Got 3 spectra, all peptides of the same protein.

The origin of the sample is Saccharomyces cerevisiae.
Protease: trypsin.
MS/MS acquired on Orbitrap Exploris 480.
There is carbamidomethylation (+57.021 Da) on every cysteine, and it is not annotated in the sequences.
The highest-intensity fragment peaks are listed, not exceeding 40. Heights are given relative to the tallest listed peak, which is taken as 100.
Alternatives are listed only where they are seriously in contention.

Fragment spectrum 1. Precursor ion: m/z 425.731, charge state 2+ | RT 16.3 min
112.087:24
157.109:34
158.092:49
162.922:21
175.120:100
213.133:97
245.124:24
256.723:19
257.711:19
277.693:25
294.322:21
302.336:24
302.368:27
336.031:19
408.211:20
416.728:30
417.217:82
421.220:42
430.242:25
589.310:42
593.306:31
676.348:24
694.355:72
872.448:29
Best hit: RTYPASR, near certain
Assigned peaks:
112.087  immonium R-NH3
157.109  y1-H2O
158.092  y1-NH3
175.120  y1
245.124  y2-NH3
416.728  precursor-H2O²⁺
417.217  precursor-NH3²⁺
421.220  b3
430.242  y4
589.310  b5
593.306  y5
676.348  b6
694.355  y6

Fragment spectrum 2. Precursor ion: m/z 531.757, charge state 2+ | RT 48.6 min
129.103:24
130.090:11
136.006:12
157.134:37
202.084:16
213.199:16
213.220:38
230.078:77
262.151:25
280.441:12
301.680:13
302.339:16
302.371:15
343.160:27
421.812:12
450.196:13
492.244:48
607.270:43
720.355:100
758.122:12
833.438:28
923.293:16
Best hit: NDILDTESR, near certain
Assigned peaks:
202.084  a2
230.078  b2
262.151  y2
343.160  b3
492.244  y4
607.270  y5
720.355  y6
833.438  y7

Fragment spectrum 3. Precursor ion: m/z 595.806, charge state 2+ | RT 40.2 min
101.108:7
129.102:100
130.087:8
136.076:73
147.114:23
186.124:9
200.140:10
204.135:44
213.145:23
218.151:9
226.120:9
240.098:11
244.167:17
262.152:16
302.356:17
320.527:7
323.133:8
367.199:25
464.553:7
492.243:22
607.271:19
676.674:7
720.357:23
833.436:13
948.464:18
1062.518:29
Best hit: KNDILDTESR, near certain
Assigned peaks:
101.108  a1
226.120  b2-NH3
262.152  y2
492.243  y4
607.271  y5
720.357  y6
833.436  y7
948.464  y8
1062.518  y9

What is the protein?
Putative mitochondrial translation system component PET127 (PET127, P32606).

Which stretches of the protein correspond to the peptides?
RTYPASR (136-142), KNDILDTESR (655-664), NDILDTESR (656-664).

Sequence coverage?
The peptides cover 17 of the 800 residues, i.e. 2%.